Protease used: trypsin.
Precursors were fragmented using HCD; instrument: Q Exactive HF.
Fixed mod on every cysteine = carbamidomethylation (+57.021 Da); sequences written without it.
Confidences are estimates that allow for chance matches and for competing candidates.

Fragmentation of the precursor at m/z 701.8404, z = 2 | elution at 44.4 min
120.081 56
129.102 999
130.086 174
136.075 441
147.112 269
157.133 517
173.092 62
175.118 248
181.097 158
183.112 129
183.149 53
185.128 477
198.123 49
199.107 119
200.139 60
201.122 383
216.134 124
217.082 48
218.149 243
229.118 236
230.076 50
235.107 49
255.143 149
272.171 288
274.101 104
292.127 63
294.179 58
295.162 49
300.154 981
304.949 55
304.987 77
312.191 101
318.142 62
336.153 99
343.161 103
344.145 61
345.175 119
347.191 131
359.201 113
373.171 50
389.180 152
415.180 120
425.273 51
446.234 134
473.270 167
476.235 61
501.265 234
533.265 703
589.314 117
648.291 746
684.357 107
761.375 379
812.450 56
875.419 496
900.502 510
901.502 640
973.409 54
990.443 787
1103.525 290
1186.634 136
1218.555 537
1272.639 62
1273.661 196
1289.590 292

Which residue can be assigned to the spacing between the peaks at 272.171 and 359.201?
The residue matching the gap of 87.030 is serine (S), residue mass 87.032.

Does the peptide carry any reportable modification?
No.

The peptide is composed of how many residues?
Residue count: 13.

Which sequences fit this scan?
IADLDNLDSSSPR
How sure: 99%

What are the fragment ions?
{"175.118": "y1", "272.171": "y2", "359.201": "y3", "446.234": "y4", "533.265": "y5", "648.291": "y6", "761.375": "y7", "875.419": "y8", "990.443": "y9", "1103.525": "y10", "1218.555": "y11", "1289.590": "y12", "185.128": "b2", "300.154": "b3", "255.143": "y2-NH3", "973.409": "y9-NH3", "157.133": "a2", "201.122": "internal DL-CO", "229.118": "internal DL", "230.076": "internal DN", "343.161": "internal LDN", "344.145": "internal DLD", "415.180": "internal ADLD"}

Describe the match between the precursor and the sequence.
The calculated m/z is 701.8441, so the error is -5.2 ppm.

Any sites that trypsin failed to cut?
No, none.

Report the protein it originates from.
EZH inhibitory protein (Ezhip, B1B0V2), residues 555 to 567.

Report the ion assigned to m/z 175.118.
mz=175.118; ion=y1; description=the last residue (R), charge 1+